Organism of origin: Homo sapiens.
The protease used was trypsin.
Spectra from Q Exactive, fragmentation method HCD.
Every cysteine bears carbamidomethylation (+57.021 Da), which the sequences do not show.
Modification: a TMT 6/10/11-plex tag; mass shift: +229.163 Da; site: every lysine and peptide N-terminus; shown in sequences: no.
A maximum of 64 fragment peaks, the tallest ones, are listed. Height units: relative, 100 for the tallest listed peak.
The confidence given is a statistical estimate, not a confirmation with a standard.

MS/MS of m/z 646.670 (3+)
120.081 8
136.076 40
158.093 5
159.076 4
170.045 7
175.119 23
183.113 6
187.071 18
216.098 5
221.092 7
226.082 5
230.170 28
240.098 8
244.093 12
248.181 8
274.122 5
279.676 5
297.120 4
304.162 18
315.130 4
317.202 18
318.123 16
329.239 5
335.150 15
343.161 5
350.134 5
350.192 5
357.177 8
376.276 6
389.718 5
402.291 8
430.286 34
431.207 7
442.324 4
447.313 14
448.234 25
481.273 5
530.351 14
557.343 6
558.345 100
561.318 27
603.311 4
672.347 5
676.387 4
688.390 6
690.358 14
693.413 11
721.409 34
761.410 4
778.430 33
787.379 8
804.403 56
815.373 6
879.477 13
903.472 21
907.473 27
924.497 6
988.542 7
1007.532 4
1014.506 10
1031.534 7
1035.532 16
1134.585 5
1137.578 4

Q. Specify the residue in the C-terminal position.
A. The residue is arginine (R).

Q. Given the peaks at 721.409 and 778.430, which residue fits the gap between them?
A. That is a gap of 57.021, so it matches glycine (G) (residue mass 57.021).

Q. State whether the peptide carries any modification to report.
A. No, nothing to report.

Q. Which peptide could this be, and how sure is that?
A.
1. SLQYGEQVNEILCR 99%

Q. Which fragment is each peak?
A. Y immonium at 136.08, y1-NH3 at 158.09, internal GE-CO at 159.08, y1 at 175.12, internal GE at 187.07, internal NE-CO at 216.10, internal YG at 221.09, internal NE-H2O at 226.08, intact tag at 230.17, internal NE at 244.09, internal LC at 274.12, internal GEQ-H2O at 297.12, internal GEQ at 315.13, b1 at 317.20, y2-NH3 at 318.12, y2 at 335.15, internal VNE at 343.16, internal YGE at 350.13, internal EQV at 357.18, a2 at 402.29, b2 at 430.29, y3-NH3 at 431.21, y3 at 448.23, a3 at 530.35, b3 at 558.35, y4 at 561.32, y5-H2O at 672.35, y5 at 690.36, a4 at 693.41, b4 at 721.41, b5-NH3 at 761.41, b5 at 778.43, y6-NH3 at 787.38, y6 at 804.40, a6 at 879.48, y7 at 903.47, b6 at 907.47, a7 at 1007.53, y8-NH3 at 1014.51, y8 at 1031.53, b7 at 1035.53

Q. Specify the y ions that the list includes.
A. y1, y2, y3, y4, y5, y6, y7 and y8.